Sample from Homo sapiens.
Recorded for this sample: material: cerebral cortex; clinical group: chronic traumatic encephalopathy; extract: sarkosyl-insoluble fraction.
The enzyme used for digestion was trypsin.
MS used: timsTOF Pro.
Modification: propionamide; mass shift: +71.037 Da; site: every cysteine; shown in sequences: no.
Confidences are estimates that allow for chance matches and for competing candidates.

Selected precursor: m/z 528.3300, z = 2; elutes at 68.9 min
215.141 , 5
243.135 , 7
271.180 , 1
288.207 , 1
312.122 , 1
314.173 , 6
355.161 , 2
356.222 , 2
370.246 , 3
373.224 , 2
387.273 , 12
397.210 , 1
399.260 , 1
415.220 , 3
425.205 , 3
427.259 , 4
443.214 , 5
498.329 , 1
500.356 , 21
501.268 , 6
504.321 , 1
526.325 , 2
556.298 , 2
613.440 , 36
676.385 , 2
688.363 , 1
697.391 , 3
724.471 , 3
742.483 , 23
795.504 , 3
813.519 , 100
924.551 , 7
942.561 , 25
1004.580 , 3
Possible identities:
  LEAELLVLR - almost certain
PTMs: none
Formula: C48H86N12O14
Mass error: +6.4 ppm
Intensity explained: 91%
From protein: Neurofilament light polypeptide (NEFL, P07196)
Position in protein: 118-126
Protein's organism: Homo sapiens
Neutral mass: 1054.645 Da
Stretches of unproven order: L8-R9
Peak identities: 215.141 = a2, 243.135 = b2, 271.180 = y2-NH3, 288.207 = y2, 314.173 = b3, 356.222 = internal ELL, 370.246 = y3-NH3, 387.273 = y3, 415.220 = a4, 425.205 = b4-H2O, 427.259 = internal AELL, 443.214 = b4, 500.356 = y4, 556.298 = b5, 613.440 = y5, 724.471 = y6-H2O, 742.483 = y6, 795.504 = y7-H2O, 813.519 = y7, 924.551 = y8-H2O, 942.561 = y8